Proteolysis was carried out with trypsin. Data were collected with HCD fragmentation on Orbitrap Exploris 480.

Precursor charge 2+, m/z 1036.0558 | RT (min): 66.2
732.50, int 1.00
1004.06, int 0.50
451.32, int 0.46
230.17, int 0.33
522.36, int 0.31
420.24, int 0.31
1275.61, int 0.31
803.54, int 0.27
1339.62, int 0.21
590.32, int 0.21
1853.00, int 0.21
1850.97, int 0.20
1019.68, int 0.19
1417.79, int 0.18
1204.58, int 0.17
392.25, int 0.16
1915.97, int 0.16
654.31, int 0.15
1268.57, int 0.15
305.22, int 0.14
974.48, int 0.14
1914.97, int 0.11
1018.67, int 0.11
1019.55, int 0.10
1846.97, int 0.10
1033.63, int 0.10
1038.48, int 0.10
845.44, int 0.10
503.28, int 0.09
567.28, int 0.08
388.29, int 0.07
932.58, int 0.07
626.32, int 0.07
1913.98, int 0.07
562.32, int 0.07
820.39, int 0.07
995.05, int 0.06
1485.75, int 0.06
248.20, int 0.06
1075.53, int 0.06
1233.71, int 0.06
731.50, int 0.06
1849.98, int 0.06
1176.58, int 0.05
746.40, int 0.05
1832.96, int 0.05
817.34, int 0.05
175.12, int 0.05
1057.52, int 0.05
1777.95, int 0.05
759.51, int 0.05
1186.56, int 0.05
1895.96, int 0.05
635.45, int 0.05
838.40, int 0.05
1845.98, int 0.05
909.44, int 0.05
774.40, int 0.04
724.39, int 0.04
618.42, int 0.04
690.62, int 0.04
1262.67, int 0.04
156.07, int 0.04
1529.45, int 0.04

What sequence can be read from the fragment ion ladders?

In neutral form, the 2+ precursor at m/z 1036.0558 has a mass of 2070.097 Da.

In the y series, reading runs from the C-terminus and begins at water plus a proton (19.018):
y1 451.32: +432.30 = K(+304.21)
y2 522.36: +71.04 = A
y3 635.45: +113.09 = L/I
y4 732.50: +97.05 = P
y5 803.54: +71.04 = A
y6 932.58: +129.04 = E
y7 1033.63: +101.05 = T
y9 1233.71: +200.08 = possibly A + E, or C + P (order not shown)
y11 1417.79: +184.08 = possibly P + S (order not shown)
From the last y ion to the intact peptide (MH+): 653.31 = an open gap

b ions in order from the N-terminus, measured from a proton (1.007):
b1 420.24: +419.23 = D with the terminal +304.21
b2 567.28: +147.04 = M(+15.99)
b3 654.31: +87.03 = S
b5 838.40: +184.09 = possibly P + S (order not shown)
b6 909.44: +71.04 = A
b7 1038.48: +129.04 = E
b9 1268.57: +230.09 = possibly E + T, or M + V (order not shown)
b10 1339.62: +71.05 = A

These steps get as far as (tmtpro)-DM(ox)S(184.09 Da)AETEAPLAK(tmtpro), leaving the gaps open. Each L may be isoleucine.

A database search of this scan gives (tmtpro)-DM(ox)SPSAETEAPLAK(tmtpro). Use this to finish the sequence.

Gap 184.09 -> PS (184.085)
Total: 2070.080 Da calculated, 2070.097 Da from the precursor.

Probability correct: 0.99
Explained peaks: 305.22 is cleaved tag, 392.25 is a1, 420.24 is b1, 451.32 is y1, 503.28 is b2-CH4SO, 522.36 is y2, 567.28 is b2, 590.32 is b3-CH4SO, 618.42 is y3-NH3, 626.32 is a3, 635.45 is y3, 654.31 is b3, 732.50 is y4, 774.40 is b5-CH4SO, 803.54 is y5, 820.39 is b5-H2O, 838.40 is b5, 845.44 is b6-CH4SO, 909.44 is b6, 932.58 is y6, 974.48 is b7-CH4SO, 1004.06 is parent-CH4SO^2+, 1033.63 is y7, 1038.48 is b7, 1075.53 is b8-CH4SO, 1204.58 is b9-CH4SO, 1233.71 is y9, 1268.57 is b9, 1275.61 is b10-CH4SO, 1339.62 is b10, 1417.79 is y11, 1485.75 is b12-CH4SO